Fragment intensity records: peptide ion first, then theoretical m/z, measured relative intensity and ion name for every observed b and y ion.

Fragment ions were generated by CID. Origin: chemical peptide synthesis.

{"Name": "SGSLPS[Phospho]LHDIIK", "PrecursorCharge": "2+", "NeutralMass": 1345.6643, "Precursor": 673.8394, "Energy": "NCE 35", "mz": [1200.566, 1087.482, 1002.502, 905.449, 738.451, 630.323, 625.367, 609.228, 601.813, 600.787, 558.297, 501.755, 488.308, 453.228, 430.189, 373.281, 345.177, 260.197, 232.093], "intensity": [2, 1, 10, 6, 1, 3, 100, 2, 4, 2, 4, 6, 3, 7, 1, 1, 2, 1, 2], "assignment": ["b(11)+", "b(10)+", "y(8)+", "y(7)+", "y(6)+", "y(11)++", "y(5)+", "b(6)+", "y(10)++", "b(11)++", "y(9)++", "y(8)++", "y(4)+", "y(7)++", "b(8)++", "y(3)+", "b(4)+", "y(2)+", "b(3)+"]}

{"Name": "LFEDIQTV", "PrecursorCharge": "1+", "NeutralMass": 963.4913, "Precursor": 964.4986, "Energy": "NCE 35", "mz": [851.415, 847.420, 746.372, 704.346, 618.313, 575.304, 505.229, 460.277, 390.202, 347.193], "intensity": [2, 100, 88, 9, 62, 2, 15, 4, 4, 7], "assignment": ["y(7)+", "b(7)+", "b(6)+", "y(6)+", "b(5)+", "y(5)+", "b(4)+", "y(4)+", "b(3)+", "y(3)+"]}

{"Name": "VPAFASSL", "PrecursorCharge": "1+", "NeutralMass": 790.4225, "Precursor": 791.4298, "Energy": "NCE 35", "mz": [692.361, 660.335, 595.309, 573.303, 524.271, 486.271, 415.234, 377.203, 306.166, 268.166], "intensity": [45, 41, 5, 42, 40, 100, 36, 4, 10, 7], "assignment": ["y(7)+", "b(7)+", "y(6)+", "b(6)+", "y(5)+", "b(5)+", "b(4)+", "y(4)+", "y(3)+", "b(3)+"]}

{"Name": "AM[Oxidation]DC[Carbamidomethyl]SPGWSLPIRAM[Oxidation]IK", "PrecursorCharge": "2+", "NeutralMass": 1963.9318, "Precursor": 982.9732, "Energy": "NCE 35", "mz": [1818.834, 1558.714, 1487.677, 1471.809, 1384.777, 1331.576, 1287.724, 1230.703, 1121.439, 1044.623, 1008.355, 957.591, 947.455, 921.323, 909.920, 873.937, 853.378, 844.507, 816.423, 779.861, 747.455, 744.342, 736.408, 692.892, 678.222, 644.366, 634.370, 581.169, 494.137], "intensity": [2, 2, 4, 4, 27, 4, 2, 6, 12, 21, 6, 19, 15, 19, 10, 23, 10, 50, 100, 2, 4, 2, 8, 15, 2, 2, 10, 4, 2], "assignment": ["b(16)+", "b(14)+", "b(13)+", "y(13)+", "y(12)+", "b(12)+", "y(11)+", "y(10)+", "b(10)+", "y(9)+", "b(9)+", "y(8)+", "y(16)++", "b(8)+", "b(16)++", "y(15)++", "b(15)++", "y(7)+", "y(14)++", "b(14)++", "y(6)+", "b(13)++", "y(13)++", "y(12)++", "b(6)+", "y(11)++", "y(5)+", "b(5)+", "b(4)+"]}

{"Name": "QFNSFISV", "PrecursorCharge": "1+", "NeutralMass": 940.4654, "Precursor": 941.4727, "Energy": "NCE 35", "mz": [824.394, 737.362, 624.278, 552.303, 477.209, 390.177, 318.202], "intensity": [95, 100, 10, 2, 5, 6, 6], "assignment": ["b(7)+", "b(6)+", "b(5)+", "y(5)+", "b(4)+", "b(3)+", "y(3)+"]}

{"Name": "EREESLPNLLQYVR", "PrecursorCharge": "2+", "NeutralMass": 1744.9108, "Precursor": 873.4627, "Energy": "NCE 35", "mz": [1571.806, 1472.738, 1460.774, 1331.732, 1309.675, 1202.689, 1181.616, 1115.657, 1068.532, 1002.573, 955.448, 905.520, 841.405, 808.941, 791.477, 744.352, 678.393, 631.268, 565.309, 544.236, 437.251, 415.194, 286.151], "intensity": [10, 2, 14, 10, 7, 33, 10, 12, 5, 64, 5, 2, 17, 100, 7, 12, 7, 5, 7, 12, 2, 5, 2], "assignment": ["b(13)+", "b(12)+", "y(12)+", "y(11)+", "b(11)+", "y(10)+", "b(10)+", "y(9)+", "b(9)+", "y(8)+", "b(8)+", "y(7)+", "b(7)+", "y(13)++", "y(6)+", "b(6)+", "y(5)+", "b(5)+", "y(4)+", "b(4)+", "y(3)+", "b(3)+", "b(2)+"]}